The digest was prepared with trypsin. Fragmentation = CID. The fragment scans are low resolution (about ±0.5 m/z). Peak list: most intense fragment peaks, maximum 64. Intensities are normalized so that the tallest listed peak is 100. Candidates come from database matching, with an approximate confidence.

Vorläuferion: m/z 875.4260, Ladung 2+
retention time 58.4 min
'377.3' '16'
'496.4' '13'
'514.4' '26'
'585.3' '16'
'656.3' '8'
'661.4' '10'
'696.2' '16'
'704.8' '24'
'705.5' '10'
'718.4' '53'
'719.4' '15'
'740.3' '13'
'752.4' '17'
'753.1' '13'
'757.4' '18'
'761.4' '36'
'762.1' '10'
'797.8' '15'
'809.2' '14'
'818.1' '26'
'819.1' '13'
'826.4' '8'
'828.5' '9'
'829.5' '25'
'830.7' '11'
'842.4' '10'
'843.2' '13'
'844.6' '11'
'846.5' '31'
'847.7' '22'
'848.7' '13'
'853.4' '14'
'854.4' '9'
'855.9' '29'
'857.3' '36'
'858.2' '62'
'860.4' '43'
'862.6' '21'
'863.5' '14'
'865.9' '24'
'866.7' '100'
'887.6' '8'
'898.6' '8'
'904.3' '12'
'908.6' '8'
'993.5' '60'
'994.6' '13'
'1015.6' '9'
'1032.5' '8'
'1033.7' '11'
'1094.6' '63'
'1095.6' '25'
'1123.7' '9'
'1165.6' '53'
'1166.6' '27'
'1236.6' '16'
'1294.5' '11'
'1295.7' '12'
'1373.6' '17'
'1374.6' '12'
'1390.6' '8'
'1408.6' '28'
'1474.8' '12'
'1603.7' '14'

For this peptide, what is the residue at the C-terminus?
That is lysine (K).

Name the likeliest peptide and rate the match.
DIINEATFQGFHTEK
Chance of being right: 0.99

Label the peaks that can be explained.
ion	m/z
y3	377.3
y4	514.4
b5	585.3
b6	656.3
y5	661.4
y12^2	704.8
y6	718.4
y6 iso1	719.4
b7-NH3	740.3
b7	757.4
y13^2	761.4
y14^2	818.1
y7	846.5
y7 iso1	847.7
parent-H2O^2	866.7
b8-NH3	887.6
b8	904.3
y8	993.5
y8 iso1	994.6
b9	1032.5
y9	1094.6
y9 iso1	1095.6
y10	1165.6
y10 iso1	1166.6
b11	1236.6
y11	1294.5
b12	1373.6
b12 iso1	1374.6
y12-H2O	1390.6
y12	1408.6
b13	1474.8
b14	1603.7

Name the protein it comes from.
Cytochrome c oxidase subunit 3 (A0A8W9BFU3), residues 90 to 104 (shared; other genes: 2).